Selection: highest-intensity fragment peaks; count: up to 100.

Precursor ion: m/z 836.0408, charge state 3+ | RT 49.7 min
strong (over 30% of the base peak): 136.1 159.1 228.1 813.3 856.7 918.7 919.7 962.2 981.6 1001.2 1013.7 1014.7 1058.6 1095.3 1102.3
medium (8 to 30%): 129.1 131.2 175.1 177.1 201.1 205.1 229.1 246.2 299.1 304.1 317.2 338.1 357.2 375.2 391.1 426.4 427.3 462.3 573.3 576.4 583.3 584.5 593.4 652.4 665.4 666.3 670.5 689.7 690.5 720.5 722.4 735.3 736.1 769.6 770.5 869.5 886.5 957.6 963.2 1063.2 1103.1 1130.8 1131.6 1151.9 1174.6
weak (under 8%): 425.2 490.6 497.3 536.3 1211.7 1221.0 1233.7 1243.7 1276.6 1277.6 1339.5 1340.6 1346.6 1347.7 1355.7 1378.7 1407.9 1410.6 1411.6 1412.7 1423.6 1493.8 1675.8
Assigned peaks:
536.3 y(6)
1277.6 y(14)
1378.7 y(15)
689.7 y(15)²⁺
1493.8 y(16)
813.3 y(17)²⁺
856.7 y(18)²⁺
957.6 y(20)²⁺
1001.2 y(21)²⁺
1058.6 y(22)²⁺
1102.3 y(23)²⁺
735.3 y(23)³⁺
205.1 b(2)
304.1 b(3)
391.1 b(4)
593.4 b(6)
129.1 y(1)-H2O
462.3 y(5)-NH3
1339.5 b(14)-H2O
670.5 b(14)-H2O²⁺
177.1 a(2)
652.4 a(7)
1151.9 y(24)²⁺ or b(24)²⁺
1340.6 b(14)-H2O M+1
Top hit: GFVSDSSDSMDTGAGSIREAGGAFGK - 99%
Formula: C103H160N30O41S; Theoretical neutral mass: 2505.1078 Da; Precursor mass error: -2.9 ppm; Backbone bonds with an ion: 11 of 25; Protein match: ATPase inhibitor, mitochondrial (Atp5if1, O35143); Protein positions: 24-49; Taxon: Mus musculus; Measured neutral mass: 2505.101 Da; Residues the ladder does not order: G1-F2, S7-D8, G13-A20, G21-K26

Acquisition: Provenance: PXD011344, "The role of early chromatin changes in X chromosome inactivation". The sample is from Mus musculus. The protein sample was treated with trypsin for digestion. MS2 spectra: HCD, acquired on Orbitrap Fusion. Fragment tolerance: 0.5 m/z.